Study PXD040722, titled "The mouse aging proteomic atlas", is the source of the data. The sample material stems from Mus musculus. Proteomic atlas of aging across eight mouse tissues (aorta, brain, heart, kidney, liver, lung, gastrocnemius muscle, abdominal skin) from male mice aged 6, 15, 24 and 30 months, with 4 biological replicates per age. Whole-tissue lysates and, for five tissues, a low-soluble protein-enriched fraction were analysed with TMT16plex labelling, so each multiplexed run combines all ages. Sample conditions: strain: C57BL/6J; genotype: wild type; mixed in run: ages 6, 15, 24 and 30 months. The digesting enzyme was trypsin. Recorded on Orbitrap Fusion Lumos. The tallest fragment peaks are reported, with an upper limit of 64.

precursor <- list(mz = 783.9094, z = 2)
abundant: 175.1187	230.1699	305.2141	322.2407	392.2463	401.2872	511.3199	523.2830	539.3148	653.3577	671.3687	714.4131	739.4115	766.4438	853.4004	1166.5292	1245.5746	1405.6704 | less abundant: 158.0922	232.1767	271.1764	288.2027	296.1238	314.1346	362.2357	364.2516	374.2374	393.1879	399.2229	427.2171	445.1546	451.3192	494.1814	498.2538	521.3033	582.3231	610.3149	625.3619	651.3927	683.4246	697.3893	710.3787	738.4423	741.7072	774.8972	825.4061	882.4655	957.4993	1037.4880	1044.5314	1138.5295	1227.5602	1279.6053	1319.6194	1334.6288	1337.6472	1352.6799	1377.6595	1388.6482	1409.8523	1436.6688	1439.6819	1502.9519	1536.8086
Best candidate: (+304.21)-W(+31.99)SGDAPSELLR
Certainty: 0.90
PTMs: a TMTpro tag on the N-terminus and dioxidation on W1 | Elemental formula: C62[13C]7H108N16[15N]2O23 | Precursor mass error: +2.1 ppm | Matched intensity: 37% | Backbone bonds with an ion: 7 of 10
Matched peaks: 175.1187 y1; 288.2027 y2; 401.2872 y3; 714.4131 y6; 957.4993 y9; 1044.5314 y10; 523.2830 b1; 610.3149 b2; 853.4004 b5; 1037.4880 b7; 1166.5292 b8; 1279.6053 b9; 158.0922 y1-NH3; 271.1764 y2-NH3; 697.3893 y6-NH3; 882.4655 y8-H2O; 582.3231 a2; 825.4061 a5; 1138.5295 a8; 774.8972 p-H2O(2+); 296.1238 internal-PSE-H2O; 314.1346 internal-PSE; 427.2171 internal-PSEL; 305.2141 intact tag